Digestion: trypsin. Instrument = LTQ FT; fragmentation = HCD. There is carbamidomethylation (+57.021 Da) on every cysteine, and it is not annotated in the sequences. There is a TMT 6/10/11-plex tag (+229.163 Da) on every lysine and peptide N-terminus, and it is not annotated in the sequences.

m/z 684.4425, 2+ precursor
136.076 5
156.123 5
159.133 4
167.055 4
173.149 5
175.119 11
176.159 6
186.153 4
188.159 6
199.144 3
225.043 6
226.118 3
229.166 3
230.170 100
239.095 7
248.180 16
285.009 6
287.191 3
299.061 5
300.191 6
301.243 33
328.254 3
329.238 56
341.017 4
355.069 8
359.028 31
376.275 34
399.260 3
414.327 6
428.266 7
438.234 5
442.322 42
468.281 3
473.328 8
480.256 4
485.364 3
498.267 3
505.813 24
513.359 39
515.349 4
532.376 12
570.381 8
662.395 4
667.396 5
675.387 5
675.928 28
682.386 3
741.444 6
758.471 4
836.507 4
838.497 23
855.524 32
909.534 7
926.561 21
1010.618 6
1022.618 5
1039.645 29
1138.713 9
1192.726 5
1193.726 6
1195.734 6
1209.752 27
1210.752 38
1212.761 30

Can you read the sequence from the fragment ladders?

Given a precursor m/z of 684.4425 and a charge of 2+, the neutral mass equals 1366.870 Da.

Series: y; read from: C-terminus; start: water plus a proton (19.018):
y1 376.275: +357.257 = K(+229.16)
y2 532.376: +156.101 = R
y4 758.471: +226.095 = perhaps E + P (order unknown)
y5 855.524: +97.053 = P
y6 926.561: +71.037 = A
y7 1039.645: +113.084 = L/I
From the final y ion to the whole peptide (MH+): 328.23 = V with the terminal +229.16

b ions in order from the N-terminus, measured from a proton (1.007):
b1 329.238: +328.231 = V with the terminal +229.16
b2 442.322: +113.084 = L/I
b3 513.359: +71.037 = A
b? 836.507: +323.148 = perhaps H + W (order unknown)
MH+ less water exceeds the last b ion by 513.36, corresponding to perhaps K(+229.16) + R (order unknown)

Combined: VLAP(226.095 Da)RK. These steps give only the mass of each gap. Each L may be isoleucine.

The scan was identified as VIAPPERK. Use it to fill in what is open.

Gap 226.095 -> PE (226.095)
Calculated mass 1366.870 Da; observed 1366.870 Da.

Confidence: very high, 99%
What each peak is: 230.170 = tag ion, 329.238 = b1, 442.322 = b2, 513.359 = b3, 376.275 = y1, 301.243 = a1, 855.524 = y5, 1039.645 = y7, 675.928 = precursor-NH3++, 838.497 = y5-NH3, 926.561 = y6, 532.376 = y2, 909.534 = y6-NH3, 428.266 = y5++, 414.327 = a2, 741.444 = y4-NH3, 1022.618 = y7-NH3, 480.256 = internal PPER, 515.349 = y2-NH3, 836.507 = b6, 758.471 = y4, 485.364 = a3